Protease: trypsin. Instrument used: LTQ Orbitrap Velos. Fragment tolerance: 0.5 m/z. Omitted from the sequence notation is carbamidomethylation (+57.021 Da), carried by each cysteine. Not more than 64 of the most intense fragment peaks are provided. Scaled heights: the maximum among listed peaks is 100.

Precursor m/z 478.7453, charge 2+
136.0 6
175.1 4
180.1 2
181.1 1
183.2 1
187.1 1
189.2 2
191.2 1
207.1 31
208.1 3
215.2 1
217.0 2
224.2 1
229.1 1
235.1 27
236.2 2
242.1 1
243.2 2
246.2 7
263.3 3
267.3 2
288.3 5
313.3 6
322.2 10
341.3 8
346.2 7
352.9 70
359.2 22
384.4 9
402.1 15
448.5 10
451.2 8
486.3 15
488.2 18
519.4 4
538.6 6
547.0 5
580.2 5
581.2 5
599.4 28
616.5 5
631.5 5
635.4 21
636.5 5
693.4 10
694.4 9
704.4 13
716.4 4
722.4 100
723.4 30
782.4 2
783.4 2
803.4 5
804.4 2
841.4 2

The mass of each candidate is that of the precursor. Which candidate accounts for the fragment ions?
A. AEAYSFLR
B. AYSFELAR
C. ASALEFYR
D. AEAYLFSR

(B)

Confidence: 0.99
Fragment assignments:
136.0: immonium Y
175.1: y_1
207.1: a_2
217.0: b_2-H2O
235.1: b_2
246.2: y_2
322.2: b_3
341.3: y_3-H2O
352.9: y_6-H2O 2+
359.2: y_3
451.2: b_4-H2O
488.2: y_4
580.2: b_5-H2O
635.4: y_5
636.5: y_5 isotope
693.4: b_6-H2O
704.4: y_6-H2O
722.4: y_6
723.4: y_6 isotope
782.4: b_7